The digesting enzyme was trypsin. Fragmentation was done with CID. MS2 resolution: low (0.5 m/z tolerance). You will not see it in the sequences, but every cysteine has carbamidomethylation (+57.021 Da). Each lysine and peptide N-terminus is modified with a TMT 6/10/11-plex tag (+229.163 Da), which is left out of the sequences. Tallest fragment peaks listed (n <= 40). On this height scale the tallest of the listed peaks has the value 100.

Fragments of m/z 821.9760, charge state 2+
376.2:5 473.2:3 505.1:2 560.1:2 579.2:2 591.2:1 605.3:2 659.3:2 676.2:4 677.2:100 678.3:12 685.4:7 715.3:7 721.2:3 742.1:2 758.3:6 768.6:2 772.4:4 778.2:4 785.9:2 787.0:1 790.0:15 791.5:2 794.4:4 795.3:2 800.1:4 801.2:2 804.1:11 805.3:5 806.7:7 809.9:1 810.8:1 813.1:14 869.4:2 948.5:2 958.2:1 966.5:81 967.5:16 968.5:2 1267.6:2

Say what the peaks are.
376.2 (y1), 685.4 (y4), 772.4 (y5), 966.5 (y7), 677.2 (b5), 1267.6 (b11), 948.5 (y7-H2O), 659.3 (b5-H2O), 813.1 (precursor-H2O 2+), 678.3 (b5 isotope), 967.5 (y7 isotope)

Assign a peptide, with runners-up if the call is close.
* TSSGDPPSPLVK	0.99

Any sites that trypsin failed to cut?
No, none.

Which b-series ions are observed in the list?
b5 and b11.

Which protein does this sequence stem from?
Cell division cycle-associated protein 3 (CDCA3, Q99618), residues 80 to 91.

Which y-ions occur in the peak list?
y1, y4, y5 and y7.